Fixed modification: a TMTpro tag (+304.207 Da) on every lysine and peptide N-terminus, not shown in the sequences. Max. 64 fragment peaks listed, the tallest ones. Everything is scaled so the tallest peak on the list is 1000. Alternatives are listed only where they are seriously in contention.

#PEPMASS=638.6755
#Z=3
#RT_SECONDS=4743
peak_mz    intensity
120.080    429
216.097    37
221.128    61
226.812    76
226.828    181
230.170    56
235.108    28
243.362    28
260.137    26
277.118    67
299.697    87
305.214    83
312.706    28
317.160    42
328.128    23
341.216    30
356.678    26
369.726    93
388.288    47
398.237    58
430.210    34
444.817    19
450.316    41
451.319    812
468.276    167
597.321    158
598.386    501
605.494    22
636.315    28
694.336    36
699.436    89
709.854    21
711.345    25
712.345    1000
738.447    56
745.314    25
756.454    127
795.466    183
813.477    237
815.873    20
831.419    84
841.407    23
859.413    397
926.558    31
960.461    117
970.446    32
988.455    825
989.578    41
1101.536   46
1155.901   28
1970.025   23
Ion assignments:
451.319 → y1+ +K
598.386 → y2+ +F
299.697 → y2++
699.436 → y3+ +T
756.454 → y4+ +G
813.477 → y5+ +G
926.558 → y6+ +L
468.276 → b1+ +Y
597.321 → b2+ +E
712.345 → b3+ +D
859.413 → b4+ +F
988.455 → b5+ +E
1101.536 → b6+ +L
341.216 → y3-H2O++
738.447 → y4-H2O+
369.726 → y4-H2O++
795.466 → y5-H2O+
398.237 → y5-H2O++
694.336 → b3-H2O+
841.407 → b4-H2O+
970.446 → b5-H2O+
831.419 → a4+
960.461 → a5+
216.097 → int GGT
277.118 → int FE
120.080 → F immonium
305.214 → intact tag
Assignment: YEDFELGGTFK
P(correct): 0.99
Mods: only the fixed ones | Chemical formula: C77[13C]14H134N14[15N]4O26 | Precursor mass error: -1.1 ppm | Matched intensity: 86% | Cleavages seen: 10 of 10 | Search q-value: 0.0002 | Residues the ladder does not order: none

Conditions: Protease for the digest: trypsin. MS instrument: Orbitrap Fusion Lumos.